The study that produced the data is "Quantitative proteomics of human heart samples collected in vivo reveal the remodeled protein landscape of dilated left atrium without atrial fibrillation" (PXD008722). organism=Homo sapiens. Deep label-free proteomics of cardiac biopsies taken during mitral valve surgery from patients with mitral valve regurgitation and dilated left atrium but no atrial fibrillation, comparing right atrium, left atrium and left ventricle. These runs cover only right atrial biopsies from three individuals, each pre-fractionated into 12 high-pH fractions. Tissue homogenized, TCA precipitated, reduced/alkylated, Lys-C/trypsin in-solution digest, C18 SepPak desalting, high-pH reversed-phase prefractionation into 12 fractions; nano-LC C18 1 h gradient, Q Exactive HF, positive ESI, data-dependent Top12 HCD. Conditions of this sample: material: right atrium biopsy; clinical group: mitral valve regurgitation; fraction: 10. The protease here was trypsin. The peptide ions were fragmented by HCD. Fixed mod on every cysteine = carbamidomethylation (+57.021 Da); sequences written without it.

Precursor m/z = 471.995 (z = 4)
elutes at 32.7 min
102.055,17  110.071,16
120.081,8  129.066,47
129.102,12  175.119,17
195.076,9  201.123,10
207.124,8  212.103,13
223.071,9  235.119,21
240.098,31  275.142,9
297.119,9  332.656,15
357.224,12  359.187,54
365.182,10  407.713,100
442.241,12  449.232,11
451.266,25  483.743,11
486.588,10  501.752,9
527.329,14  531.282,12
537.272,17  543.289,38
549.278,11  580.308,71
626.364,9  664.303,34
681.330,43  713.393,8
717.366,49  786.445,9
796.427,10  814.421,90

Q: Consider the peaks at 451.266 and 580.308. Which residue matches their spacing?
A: The spacing of 129.042 matches glutamate (E), whose residue mass is 129.043.

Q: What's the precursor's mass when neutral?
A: M = (m/z − 1.00728) × 4 = 1883.951 Da.

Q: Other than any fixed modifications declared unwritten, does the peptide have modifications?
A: Modifications to report: none.

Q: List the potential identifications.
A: EQGLRDIASTPHELYR
Confidence: 99%

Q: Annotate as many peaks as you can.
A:
y1 175.119
y3 451.266
y4 580.308
y5 717.366
y5^2 359.187
y6 814.421
y6^2 407.713
y8^2 501.752
y9^2 537.272
y12^3 486.588
y14^3 543.289
y7-H2O^2 449.232
b2-H2O 240.098
b3-H2O 297.119
b6-H2O 681.330
a1 102.055
internal PH-CO 207.124
internal PH 235.119
internal GLRD 442.241
immonium H 110.071

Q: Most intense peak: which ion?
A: The ion y6^2 accounts for m/z 407.713: the last 6 residues (PHELYR), charge 2+.

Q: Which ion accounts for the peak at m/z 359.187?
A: The identity of the m/z 359.187 peak is y5^2: the last 5 residues (HELYR), charge 2+.

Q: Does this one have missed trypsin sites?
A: The missed-cleavage count is 1, with no cut after R5.